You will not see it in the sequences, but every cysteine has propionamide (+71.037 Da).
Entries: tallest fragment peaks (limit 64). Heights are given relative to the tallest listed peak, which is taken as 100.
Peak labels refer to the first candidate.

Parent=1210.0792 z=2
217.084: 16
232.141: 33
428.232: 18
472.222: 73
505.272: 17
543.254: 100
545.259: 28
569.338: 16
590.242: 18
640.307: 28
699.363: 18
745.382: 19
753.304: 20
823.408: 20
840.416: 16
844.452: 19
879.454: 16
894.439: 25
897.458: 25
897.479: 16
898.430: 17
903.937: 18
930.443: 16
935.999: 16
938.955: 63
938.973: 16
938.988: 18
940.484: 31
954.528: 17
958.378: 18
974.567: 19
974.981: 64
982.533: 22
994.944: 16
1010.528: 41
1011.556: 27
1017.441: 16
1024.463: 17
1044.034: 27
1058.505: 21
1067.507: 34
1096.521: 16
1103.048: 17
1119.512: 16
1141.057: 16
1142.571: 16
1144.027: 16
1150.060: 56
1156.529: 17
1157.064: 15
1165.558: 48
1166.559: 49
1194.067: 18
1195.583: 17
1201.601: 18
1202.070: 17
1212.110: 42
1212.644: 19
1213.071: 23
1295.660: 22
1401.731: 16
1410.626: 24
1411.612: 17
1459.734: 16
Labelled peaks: 232.141 is y_2, 428.232 is int(VAWA), 472.222 is b_4, 543.254 is b_5, 640.307 is b_6, 840.416 is b_8, 897.458 is b_9, 930.443 is y_18-NH3^2, 938.955 is y_18^2, 982.533 is a_10, 1010.528 is b_10, 1058.505 is y_20-H2O^2, 1067.507 is y_20^2, 1103.048 is y_21^2
Ranked matches:
1. DVAWAPSIGLP(+15.99)TSTIASCSQDGR: 25%

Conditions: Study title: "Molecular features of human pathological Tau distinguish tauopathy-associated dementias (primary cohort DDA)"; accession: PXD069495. Taxon: Homo sapiens. Sample conditions: material: cerebral cortex; clinical group: chronic traumatic encephalopathy; extract: sarkosyl-insoluble fraction. The digest was prepared with trypsin. MS/MS acquired on timsTOF Pro.